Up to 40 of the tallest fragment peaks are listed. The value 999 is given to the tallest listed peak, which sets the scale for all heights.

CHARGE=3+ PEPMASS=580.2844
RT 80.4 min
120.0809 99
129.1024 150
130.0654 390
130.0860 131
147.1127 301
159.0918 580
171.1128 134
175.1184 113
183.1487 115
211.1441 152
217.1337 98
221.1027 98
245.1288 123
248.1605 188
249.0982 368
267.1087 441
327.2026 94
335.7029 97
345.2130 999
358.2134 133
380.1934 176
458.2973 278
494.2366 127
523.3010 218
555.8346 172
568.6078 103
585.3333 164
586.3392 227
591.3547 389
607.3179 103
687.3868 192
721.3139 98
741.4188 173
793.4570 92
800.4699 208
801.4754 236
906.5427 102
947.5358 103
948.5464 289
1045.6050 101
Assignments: y1-18 = 129.1024, y1-17 = 130.0860, y1 = 147.1127, y2 = 248.1605, y3-18 = 327.2026, y3 = 345.2130, y4 = 458.2973
Peptide: SAEATEAAYAGRCLPTK, medium, 80%
Measured neutral mass: 1737.831 Da

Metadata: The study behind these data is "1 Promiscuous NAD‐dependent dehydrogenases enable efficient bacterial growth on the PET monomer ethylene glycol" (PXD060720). Sample: Paracoccus denitrificans SD1. Conditions of this sample: material: cells. The peptides result from digestion with trypsin. The fragmentation method was HCD, and the measurements were made on Orbitrap Exploris 480.